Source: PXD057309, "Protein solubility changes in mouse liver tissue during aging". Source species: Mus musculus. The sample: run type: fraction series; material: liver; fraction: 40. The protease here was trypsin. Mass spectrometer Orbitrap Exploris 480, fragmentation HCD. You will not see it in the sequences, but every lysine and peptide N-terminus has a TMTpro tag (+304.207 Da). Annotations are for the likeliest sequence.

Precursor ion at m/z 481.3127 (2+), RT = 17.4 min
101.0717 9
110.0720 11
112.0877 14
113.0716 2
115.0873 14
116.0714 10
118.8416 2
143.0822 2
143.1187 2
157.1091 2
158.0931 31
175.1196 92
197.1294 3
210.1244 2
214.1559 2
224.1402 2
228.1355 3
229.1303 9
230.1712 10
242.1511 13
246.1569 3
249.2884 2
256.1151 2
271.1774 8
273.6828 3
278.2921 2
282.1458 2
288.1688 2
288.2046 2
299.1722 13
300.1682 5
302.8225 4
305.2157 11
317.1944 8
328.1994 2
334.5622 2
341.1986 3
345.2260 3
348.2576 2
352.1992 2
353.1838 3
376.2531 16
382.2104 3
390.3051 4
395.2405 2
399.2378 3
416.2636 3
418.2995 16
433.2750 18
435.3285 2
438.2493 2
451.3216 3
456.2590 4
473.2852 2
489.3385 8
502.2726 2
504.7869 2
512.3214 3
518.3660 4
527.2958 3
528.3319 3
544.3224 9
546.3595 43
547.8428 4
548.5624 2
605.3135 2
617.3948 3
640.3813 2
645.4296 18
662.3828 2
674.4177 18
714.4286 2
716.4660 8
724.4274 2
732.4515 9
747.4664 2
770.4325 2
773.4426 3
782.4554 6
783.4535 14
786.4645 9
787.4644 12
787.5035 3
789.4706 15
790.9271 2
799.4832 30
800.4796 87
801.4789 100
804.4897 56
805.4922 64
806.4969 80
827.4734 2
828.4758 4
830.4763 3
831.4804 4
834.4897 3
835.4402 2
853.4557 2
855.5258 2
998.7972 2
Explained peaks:
- y1, 175.1196
- y2, 288.2046
- y3, 345.2260
- y4, 416.2636
- y5, 473.2852
- y6, 544.3224
- b1, 418.2995
- b2, 489.3385
- b3, 546.3595
- b4, 617.3948
- b5, 674.4177
- b6, 787.5035
- y1-H2O, 157.1091
- y1-NH3, 158.0931
- y2-NH3, 271.1774
- y3-NH3, 328.1994
- y4-NH3, 399.2378
- y5-NH3, 456.2590
- y6-NH3, 527.2958
- a1, 390.3051
- a3, 518.3660
- int(AGL), 242.1511
- int(GAGL), 299.1722
- R-NH3 immonium, 112.0877
- cleaved tag, 305.2157
Possible sequences:
1. LAGAGLR, 70%
2. something unlisted, 30%